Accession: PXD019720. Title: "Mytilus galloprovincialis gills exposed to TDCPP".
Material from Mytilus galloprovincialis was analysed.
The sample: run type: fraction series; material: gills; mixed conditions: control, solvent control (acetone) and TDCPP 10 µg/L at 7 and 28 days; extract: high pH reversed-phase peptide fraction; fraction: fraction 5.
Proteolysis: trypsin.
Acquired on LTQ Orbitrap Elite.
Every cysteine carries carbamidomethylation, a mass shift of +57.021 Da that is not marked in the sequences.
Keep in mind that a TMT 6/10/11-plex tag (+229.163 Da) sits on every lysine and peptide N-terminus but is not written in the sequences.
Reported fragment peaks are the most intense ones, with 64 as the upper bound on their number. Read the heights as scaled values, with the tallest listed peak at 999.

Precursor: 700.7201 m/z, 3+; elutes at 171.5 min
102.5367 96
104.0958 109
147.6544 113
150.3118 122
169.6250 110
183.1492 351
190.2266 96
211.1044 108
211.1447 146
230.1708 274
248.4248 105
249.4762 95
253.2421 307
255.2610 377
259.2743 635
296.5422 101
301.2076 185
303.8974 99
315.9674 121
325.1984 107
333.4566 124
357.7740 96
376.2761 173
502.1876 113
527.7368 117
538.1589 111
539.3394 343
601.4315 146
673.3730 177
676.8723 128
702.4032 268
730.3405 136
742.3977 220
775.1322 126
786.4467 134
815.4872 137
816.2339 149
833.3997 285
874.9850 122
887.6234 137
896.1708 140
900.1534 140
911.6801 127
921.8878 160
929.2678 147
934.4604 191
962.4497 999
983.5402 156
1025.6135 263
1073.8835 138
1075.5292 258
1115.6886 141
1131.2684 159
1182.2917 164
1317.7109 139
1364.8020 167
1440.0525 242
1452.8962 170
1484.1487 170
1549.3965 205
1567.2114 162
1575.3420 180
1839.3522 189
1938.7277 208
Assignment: AVGESCELPLLYYK
ID confidence: secure, 99%
Mods: only the fixed ones
Calculated monoisotopic mass: 2099.1379 Da
Mass error: +0.3 ppm
Intensity explained: 26%
Bonds covered: 9 of 13
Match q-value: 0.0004
Protein match: UDP-glucose 4-epimerase (MGAL_10B002216, A0A8B6EYS4)
Organism: Mytilus galloprovincialis
Measured neutral mass: 2099.138 Da
Order taken from the database: V2-S5, P9-L10
Identified fragments:
230.1708	tag ion
301.2076	b1
376.2761	y1
539.3394	y2
673.3730	b5
702.4032	y3
815.4872	y4
833.3997	b6
962.4497	b7
1075.5292	b8